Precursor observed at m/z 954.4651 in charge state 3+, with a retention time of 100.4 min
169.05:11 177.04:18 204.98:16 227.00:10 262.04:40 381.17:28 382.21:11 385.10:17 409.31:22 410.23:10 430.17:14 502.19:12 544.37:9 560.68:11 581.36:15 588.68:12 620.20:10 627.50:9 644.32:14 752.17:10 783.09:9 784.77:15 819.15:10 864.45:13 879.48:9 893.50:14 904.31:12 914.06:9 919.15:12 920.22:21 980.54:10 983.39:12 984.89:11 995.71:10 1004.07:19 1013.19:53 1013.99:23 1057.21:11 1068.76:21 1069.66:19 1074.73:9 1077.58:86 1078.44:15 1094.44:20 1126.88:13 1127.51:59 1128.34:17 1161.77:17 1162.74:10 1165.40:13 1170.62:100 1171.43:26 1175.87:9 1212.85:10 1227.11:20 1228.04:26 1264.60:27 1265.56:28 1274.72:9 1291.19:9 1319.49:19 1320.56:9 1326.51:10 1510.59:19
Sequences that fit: {"GFGFISVEGENDVFVHFSAIQTEGFK": "very high"}
Molecular formula: C133H189N31O40 | Monoisotopic mass: 2860.3708 Da | Error: +0.9 ppm | Backbone bonds with an ion: 14 of 25 | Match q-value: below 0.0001 | Protein: Cold shock protein CspA (cspA, D6GPI2) | Taxon: Filifactor alocis | Neutral mass: 2860.373 Da
Fragment assignments: 177.04 is a2, 204.98 is b2, 262.04 is b3, 381.17 is a4, 581.36 is y5, 893.50 is y8, 920.22 is y16++, 980.54 is y9, 984.89 is b18++ or y17++, 1004.07 is y18-H2O++, 1013.19 is y18++, 1077.58 is y19++, 1126.88 is y20++, 1127.51 is y10, 1128.34 is y10 isotope, 1170.62 is y21++, 1227.11 is y22++, 1264.60 is y11, 1510.59 is y13

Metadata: The specimen is from Filifactor alocis. Experimental condition: material: cells; medium: fastidious anaerobe agar; time: 3 days; extract: tryptic digest (PreOmics iST). The enzyme used for digestion was trypsin. MS/MS on Orbitrap Fusion, fragmentation by HCD. Fragment tolerance: 0.5 m/z.